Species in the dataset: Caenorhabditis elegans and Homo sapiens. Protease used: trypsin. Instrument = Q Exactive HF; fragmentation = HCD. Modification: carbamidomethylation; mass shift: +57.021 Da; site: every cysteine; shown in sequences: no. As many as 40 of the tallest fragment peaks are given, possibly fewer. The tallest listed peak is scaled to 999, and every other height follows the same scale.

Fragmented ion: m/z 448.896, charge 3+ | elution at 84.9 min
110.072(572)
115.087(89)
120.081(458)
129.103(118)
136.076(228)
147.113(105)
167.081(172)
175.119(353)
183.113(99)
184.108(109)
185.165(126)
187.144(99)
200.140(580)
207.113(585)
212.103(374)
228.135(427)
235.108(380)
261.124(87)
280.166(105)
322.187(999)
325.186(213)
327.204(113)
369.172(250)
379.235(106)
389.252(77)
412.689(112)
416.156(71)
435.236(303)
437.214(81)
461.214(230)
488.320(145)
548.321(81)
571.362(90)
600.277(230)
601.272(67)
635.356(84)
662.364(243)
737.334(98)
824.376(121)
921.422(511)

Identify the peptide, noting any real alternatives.
PNLVPSHYDFR
Conf.: 99%

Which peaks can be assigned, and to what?
322.187 (y2), 200.140 (NL-CO internal), 110.072 (imm H), 921.422 (y7), 120.081 (imm F), 228.135 (NL internal), 212.103 (b2), 175.119 (y1), 369.172 (y5^2+), 600.277 (y4), 461.214 (y7^2+), 136.076 (imm Y), 325.186 (b3), 824.376 (y6), 327.204 (NLV internal), 412.689 (y6^2+), 184.108 (a2), 737.334 (y5), 437.214 (y3), 416.156 (HYD internal)

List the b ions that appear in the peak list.
b2 and b3.